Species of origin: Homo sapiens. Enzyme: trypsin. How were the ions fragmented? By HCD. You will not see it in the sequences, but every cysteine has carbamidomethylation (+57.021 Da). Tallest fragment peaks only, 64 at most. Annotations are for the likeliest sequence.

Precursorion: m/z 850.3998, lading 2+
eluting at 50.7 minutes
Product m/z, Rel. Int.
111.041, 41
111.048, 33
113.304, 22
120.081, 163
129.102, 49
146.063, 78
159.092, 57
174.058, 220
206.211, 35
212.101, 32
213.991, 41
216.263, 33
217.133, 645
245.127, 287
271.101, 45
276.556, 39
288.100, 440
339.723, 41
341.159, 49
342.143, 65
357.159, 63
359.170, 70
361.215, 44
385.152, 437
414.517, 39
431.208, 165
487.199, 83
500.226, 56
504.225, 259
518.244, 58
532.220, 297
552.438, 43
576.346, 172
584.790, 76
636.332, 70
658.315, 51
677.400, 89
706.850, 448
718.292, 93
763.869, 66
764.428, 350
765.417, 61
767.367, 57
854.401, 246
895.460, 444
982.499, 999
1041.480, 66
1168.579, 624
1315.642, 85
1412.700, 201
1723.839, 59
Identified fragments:
120.081  imm(F)
129.102  y1-H2O
146.063  a1
159.092  imm(W)
174.058  b1
212.101  int NP
217.133  int PF-CO
245.127  int PF
288.100  b2
357.159  a3
359.170  int NPF
385.152  b3
431.208  int PFW
504.225  a4
532.220  b4
576.346  y5
584.790  y10^2
658.315  y11^2
677.400  y6
706.850  y12^2
718.292  b5
763.869  y13^2
764.428  y7
895.460  y8
982.499  y9
1168.579  y10
1315.642  y11
1412.700  y12
Hits:
#1 [Acetyl]-MNPFWSMSTSSVRK | 0.99
Modifications: acetylation on the N-terminus | Monoisotopic mass: 1698.7858 Da | Explained intensity: 84% | Bond coverage: 9 of 13 | Protein: AKT-interacting protein (AKTIP, Q9H8T0) | Position in protein: 1-14 | Species: Homo sapiens | Neutral mass: 1698.785 Da | Residues the ladder does not order: S10-K14